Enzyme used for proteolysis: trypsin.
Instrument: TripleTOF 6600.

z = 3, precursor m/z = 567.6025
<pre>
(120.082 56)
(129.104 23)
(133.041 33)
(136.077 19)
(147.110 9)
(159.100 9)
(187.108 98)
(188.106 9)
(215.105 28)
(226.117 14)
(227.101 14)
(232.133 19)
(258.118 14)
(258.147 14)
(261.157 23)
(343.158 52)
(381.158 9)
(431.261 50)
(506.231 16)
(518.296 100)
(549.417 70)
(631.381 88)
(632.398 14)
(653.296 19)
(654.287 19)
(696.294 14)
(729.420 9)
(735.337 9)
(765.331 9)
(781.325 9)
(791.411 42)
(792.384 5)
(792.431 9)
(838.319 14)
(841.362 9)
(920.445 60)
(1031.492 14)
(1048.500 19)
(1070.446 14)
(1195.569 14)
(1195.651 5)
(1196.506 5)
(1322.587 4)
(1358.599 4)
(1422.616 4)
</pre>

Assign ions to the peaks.
- y5, 518.296
- a2, 187.108
- y6, 631.381
- y8, 920.445
- imm F, 120.082
- b3, 343.158
- y4, 431.261
- y7, 791.411
- b2, 215.105
- y1-H2O, 129.104
- y2, 261.157
- imm Y, 136.077
- b5, 653.296
- y9, 1048.500
- b4, 506.231
- internal LSG, 258.147
- y9-NH3, 1031.492
- b8, 1070.446
- y10, 1195.569
- y12-NH3^2+, 735.337
- b12-H2O, 1422.616

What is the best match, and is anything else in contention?
DVQYFQEC(+57.02)LSGINK, probability 0.99

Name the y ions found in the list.
y2, y4, y5, y6, y7, y8, y9 and y10.

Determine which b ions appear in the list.
b2, b3, b4, b5 and b8.

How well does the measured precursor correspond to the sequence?
Calc. m/z 567.6031, error -1.1 ppm.